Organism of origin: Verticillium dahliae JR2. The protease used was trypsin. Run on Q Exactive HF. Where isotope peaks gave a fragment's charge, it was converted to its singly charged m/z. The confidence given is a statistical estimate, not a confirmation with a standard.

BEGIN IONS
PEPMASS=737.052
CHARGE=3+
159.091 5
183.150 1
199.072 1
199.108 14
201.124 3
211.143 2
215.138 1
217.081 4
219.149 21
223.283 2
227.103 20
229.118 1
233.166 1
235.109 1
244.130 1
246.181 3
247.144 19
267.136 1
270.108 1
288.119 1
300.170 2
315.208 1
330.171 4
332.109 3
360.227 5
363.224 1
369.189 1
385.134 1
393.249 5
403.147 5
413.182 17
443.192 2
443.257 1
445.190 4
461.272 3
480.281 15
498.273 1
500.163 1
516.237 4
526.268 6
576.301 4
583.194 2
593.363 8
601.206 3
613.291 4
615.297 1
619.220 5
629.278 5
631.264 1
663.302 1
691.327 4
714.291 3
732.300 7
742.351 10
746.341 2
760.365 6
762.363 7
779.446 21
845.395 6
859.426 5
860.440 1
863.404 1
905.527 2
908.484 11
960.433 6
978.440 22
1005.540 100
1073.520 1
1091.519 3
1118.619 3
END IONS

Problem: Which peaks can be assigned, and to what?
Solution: 159.09 imm(W) | 183.15 internal IP-CO | 199.07 internal TD-H2O | 199.11 internal PE-CO | 201.12 internal LS | 211.14 internal IP | 215.14 internal IT | 217.08 internal TD | 219.15 a(2) | 227.10 internal PE | 229.12 internal DL | 235.11 internal SF | 246.18 y(2) | 247.14 b(2) | 270.11 internal DAT-H2O | 288.12 internal DAT | 300.17 internal WL | 332.11 internal TDD | 360.23 b(3) | 393.25 y(3) | 403.15 internal TDDA | 413.18 internal PEW | 443.26 b(4)-H2O | 445.19 internal ITDD | 461.27 b(4) | 480.28 y(4) | 526.27 internal IPEW | 576.30 b(5) | 593.36 y(5) | 691.33 b(6) | 760.37 internal PEWLSF | 762.36 b(7) | 779.45 y(6) | 845.40 b(8)-H2O | 863.40 b(8) | 908.48 y(7) | 960.43 b(9)-H2O | 978.44 b(9) | 1005.54 y(8) | 1073.52 b(10)-H2O | 1091.52 b(10) | 1118.62 y(9)

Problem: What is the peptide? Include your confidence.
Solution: VFITDDATDLIPEWLSFVK 99%